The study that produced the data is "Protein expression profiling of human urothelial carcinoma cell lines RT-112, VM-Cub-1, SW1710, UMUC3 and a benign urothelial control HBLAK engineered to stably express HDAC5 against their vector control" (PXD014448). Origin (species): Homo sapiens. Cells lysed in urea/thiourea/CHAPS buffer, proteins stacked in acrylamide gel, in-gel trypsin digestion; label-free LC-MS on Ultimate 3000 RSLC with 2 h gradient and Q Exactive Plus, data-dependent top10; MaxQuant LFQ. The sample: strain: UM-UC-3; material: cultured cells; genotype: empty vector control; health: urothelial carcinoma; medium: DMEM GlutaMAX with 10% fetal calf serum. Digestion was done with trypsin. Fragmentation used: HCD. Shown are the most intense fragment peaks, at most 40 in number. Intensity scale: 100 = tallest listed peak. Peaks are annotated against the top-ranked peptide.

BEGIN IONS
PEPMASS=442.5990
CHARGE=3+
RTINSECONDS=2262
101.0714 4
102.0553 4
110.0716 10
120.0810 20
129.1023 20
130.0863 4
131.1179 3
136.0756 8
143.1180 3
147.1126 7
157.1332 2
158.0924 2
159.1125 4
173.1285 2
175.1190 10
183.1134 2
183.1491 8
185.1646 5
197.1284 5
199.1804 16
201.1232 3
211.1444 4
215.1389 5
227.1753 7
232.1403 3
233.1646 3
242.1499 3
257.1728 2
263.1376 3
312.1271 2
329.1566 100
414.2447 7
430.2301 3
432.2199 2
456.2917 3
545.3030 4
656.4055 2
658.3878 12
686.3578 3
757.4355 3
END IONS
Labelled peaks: none made
Likeliest peptide: unidentified
Precursor neutral mass: 1324.775 Da